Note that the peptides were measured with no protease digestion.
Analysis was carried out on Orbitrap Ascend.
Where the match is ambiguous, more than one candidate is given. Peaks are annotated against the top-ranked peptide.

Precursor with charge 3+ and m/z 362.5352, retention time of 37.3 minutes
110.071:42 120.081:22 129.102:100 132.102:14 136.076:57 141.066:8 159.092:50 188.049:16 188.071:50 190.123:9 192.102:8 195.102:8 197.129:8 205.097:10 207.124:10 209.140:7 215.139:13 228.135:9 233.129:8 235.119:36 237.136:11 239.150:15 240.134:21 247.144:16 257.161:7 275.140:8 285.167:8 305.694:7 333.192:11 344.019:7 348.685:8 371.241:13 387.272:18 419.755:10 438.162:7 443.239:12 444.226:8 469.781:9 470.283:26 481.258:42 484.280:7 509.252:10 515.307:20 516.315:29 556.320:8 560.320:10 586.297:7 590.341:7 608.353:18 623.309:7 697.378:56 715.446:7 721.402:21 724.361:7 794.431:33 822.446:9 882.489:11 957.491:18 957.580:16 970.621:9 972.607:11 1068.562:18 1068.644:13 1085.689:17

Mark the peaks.
imm(H) 110.071 | imm(Y) 136.076 | imm(W) 159.092 | y1 205.097 | y5³⁺ 233.129 | b2-NH3 275.140 | y2 333.192 | y3-H2O 443.239 | y3-NH3 444.226 | b4-NH3 509.252 | y4 560.320 | int PHVQK 590.341 | y5 697.378 | y6 794.431 | y7 957.491

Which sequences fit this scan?
KYPHVQKW (0.99)